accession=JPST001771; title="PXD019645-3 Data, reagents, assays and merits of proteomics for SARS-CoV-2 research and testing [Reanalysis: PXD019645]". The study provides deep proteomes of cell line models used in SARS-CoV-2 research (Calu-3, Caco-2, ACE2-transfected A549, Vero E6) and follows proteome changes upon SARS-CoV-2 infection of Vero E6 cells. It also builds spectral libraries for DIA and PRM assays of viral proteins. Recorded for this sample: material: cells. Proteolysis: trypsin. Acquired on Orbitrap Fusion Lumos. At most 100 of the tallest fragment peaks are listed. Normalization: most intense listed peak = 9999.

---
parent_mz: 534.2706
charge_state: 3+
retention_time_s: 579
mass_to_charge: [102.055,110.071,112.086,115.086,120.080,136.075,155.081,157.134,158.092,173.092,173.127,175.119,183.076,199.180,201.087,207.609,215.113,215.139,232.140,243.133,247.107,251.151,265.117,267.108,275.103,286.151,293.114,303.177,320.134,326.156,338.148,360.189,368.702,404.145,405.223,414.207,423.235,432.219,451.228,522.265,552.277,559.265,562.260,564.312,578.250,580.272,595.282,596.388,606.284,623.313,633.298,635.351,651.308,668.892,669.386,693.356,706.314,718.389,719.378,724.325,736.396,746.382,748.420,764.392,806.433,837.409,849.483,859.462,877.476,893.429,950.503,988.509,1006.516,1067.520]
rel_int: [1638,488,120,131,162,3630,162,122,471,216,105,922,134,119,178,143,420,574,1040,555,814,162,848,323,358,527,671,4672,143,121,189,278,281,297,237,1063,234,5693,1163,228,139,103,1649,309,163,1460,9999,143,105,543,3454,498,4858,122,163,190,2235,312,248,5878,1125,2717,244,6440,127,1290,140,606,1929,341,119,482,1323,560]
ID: EALHEALLEYEAGR
Match confidence: 0.98
Theoretical neutral mass: 1599.7893 Da
Matched intensity: 92%
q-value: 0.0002
Measured neutral mass: 1599.790 Da
Peak annotations: 175.12 [y1]; 232.14 [y2]; 303.18 [y3]; 432.22 [y4]; 595.28 [y5]; 724.33 [y6]; 837.41 [y7]; 201.09 [b2]; 451.23 [b4]; 580.27 [b5]; 651.31 [b6]; 326.16 [b6 2+]; 764.39 [b7]; 877.48 [b8]; 1006.52 [b9]; 158.09 [y1-NH3]; 215.11 [y2-NH3]; 286.15 [y3-NH3]; 414.21 [y4-H2O]; 207.61 [y4-H2O 2+]; 578.25 [y5-NH3]; 706.31 [y6-H2O]; 183.08 [b2-H2O]; 562.26 [b5-H2O]; 633.30 [b6-H2O]; 746.38 [b7-H2O]; 859.46 [b8-H2O]; 988.51 [b9-H2O]; 102.06 [a1]; 173.09 [a2]; 423.24 [a4]; 552.28 [a5]; 623.31 [a6]; 736.40 [a7]; 849.48 [a8]; 215.14 [internal LE-CO]; 243.13 [internal LE]; 251.15 [internal LH]; 265.12 [internal EY-CO]; 267.11 [internal HE]; 275.10 [internal EY-H2O]; 293.11 [internal EY]; 320.13 [internal HEA-H2O]; 338.15 [internal HEA]; 110.07 [imm H]; 112.09 [imm R-NH3]; 136.08 [imm Y]